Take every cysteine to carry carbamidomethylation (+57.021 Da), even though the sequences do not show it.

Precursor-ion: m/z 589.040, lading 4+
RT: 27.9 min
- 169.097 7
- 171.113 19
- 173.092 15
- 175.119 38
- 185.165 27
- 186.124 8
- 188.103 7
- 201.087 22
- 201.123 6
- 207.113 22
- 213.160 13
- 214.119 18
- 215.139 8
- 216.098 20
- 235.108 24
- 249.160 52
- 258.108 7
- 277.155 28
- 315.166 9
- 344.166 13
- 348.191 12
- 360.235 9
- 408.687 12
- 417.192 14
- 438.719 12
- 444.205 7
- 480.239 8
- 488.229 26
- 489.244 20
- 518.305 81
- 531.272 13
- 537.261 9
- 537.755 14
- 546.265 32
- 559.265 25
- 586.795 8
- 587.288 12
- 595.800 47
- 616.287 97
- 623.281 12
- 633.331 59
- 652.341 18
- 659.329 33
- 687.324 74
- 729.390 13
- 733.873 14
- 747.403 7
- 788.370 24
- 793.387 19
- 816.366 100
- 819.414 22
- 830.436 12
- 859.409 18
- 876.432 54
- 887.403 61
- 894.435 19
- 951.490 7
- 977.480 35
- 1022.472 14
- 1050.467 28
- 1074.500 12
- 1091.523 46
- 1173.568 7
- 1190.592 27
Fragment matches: 175.12 (y1), 360.24 (y3), 518.31 (y5), 633.33 (y6), 819.41 (y7), 876.43 (y8), 438.72 (y8++), 977.48 (y9), 489.24 (y9++), 1091.52 (y10), 546.27 (y10++), 1190.59 (y11), 595.80 (y11++), 652.34 (y12++), 733.87 (y13++), 417.19 (b3), 488.23 (b4), 559.27 (b5), 616.29 (b6), 687.32 (b7), 344.17 (b7++), 816.37 (b8), 408.69 (b8++), 887.40 (b9), 444.21 (b9++), 1050.47 (b10), 859.41 (y8-NH3), 480.24 (y9-H2O++), 1074.50 (y10-NH3), 537.26 (y10-H2O++), 537.76 (y10-NH3++), 1173.57 (y11-NH3), 586.80 (y11-H2O++), 587.29 (y11-NH3++), 531.27 (a5), 659.33 (a7), 788.37 (a8), 1022.47 (a10), 173.09 (int(EA-CO)), 185.17 (int(IV-CO)), 186.12 (int(GK)), 188.10 (int(NT-CO)), 201.09 (int(EA)), 207.11 (int(AY-CO)), 213.16 (int(IV)), 214.12 (int(VN)), 216.10 (int(NT)), 235.11 (int(AY)), 249.16 (int(YI-CO)), 258.11 (int(GAE)), 277.16 (int(YI)), 315.17 (int(VNT)), 348.19 (int(AYI))
Best hit: RMEAAGAEAYIVNTGWN[+0.9840]GTGKR
Match confidence: 0.99
PTMs: deamidation on N17
Formula: C100H157N31O33S
Share of listed intensity explained: 92%
Bonds covered: 17 of 21
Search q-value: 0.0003
Protein's organism: Aliivibrio salmonicida
Stretches of unproven order: R1-E3, G18-T19, G20-K21

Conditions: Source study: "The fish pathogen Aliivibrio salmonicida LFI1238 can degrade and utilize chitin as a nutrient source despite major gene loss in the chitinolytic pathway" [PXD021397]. Sample origin: Aliivibrio salmonicida LFI1238. Conditions of this sample: strain: LFI1238; medium: minimal medium with 1% beta-chitin as sole carbon source; time: mid-exponential phase. The peptides come from proteins digested with trypsin. The instrument was Q Exactive, and the fragmentation method was HCD.